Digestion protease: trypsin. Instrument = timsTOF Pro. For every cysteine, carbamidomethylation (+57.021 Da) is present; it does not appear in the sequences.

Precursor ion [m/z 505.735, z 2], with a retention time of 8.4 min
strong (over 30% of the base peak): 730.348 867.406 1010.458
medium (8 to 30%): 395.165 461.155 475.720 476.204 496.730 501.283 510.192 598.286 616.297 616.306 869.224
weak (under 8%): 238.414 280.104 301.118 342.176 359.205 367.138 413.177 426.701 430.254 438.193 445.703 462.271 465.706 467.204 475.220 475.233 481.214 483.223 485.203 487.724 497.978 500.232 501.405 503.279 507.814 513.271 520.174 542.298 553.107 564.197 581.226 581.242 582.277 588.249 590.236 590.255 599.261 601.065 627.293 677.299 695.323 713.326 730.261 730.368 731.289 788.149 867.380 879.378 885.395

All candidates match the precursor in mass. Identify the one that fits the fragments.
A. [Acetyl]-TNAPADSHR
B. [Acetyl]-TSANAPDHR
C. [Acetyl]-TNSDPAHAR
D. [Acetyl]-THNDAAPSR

[Acetyl]-THNDAAPSR, candidate D. A count of matched b and y ions gives 1 for A, 1 for B, 1 for C and 8 for D.

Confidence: almost certain
Identified fragments:
m/z 342.18: y3-NH3
m/z 359.21: y3
m/z 367.14: int HND
m/z 395.17: b3
m/z 496.73: p-H2O²⁺
m/z 501.28: y5
m/z 510.19: b4
m/z 564.20: b5-NH3
m/z 581.23: b5
m/z 598.29: y6-H2O
m/z 616.31: y6
m/z 713.33: y7-NH3
m/z 730.35: y7
m/z 867.41: y8
m/z 1010.46: p